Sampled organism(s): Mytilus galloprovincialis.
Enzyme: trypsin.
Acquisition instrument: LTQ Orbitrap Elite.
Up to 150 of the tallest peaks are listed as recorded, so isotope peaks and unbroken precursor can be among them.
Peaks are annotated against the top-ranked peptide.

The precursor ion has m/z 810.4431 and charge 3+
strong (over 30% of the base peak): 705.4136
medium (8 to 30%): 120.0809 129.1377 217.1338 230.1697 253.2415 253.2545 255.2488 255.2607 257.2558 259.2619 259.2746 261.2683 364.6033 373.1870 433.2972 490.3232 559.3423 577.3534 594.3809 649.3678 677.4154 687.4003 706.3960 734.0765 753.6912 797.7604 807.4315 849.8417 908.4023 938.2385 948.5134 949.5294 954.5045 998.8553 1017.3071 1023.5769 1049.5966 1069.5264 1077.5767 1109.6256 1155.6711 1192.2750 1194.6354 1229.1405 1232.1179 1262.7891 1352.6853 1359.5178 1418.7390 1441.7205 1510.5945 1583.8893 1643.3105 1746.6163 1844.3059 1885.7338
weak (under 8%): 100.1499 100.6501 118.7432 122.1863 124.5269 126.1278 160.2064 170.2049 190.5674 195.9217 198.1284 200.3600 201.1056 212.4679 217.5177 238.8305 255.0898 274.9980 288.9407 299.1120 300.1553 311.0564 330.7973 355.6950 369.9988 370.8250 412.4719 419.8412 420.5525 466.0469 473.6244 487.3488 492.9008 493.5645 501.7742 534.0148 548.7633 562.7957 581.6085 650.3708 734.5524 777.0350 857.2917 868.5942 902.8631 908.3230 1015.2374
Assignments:
433.2972	y2
649.3678	y4
706.3960	y5
807.4315	y6
954.5045	y7
490.3232	b2
577.3534	b3
705.4136	b4
949.5294	b6
1077.5767	b7
559.3423	b3-18
687.4003	b4-18
677.4154	a4
1049.5966	a7
300.1553	internal-VAE
373.1870	internal-QPF
120.0809	imm. F
230.1697	whole tag
126.1278	reporter
129.1377	reporter
650.3708	y4 M+1
Proposed sequence: [TMT6plex]-FLSQPFQVAEVFTGSEGK[TMT6plex]
Assignment confidence: 99%
Modifications: a TMT 6/10/11-plex tag on the N-terminus and a TMT 6/10/11-plex tag on K18
Formula: C107[13C]8H175N23[15N]2O32
Monoisotopic mass: 2428.3044 Da
Explained intensity: 34%
Precursor neutral mass: 2428.307 Da
Specificity: one end was not made by the enzyme
Order not fixed by the main ion series: F1-L2, P5-F6, V8-V11, S15-E16, G17-K18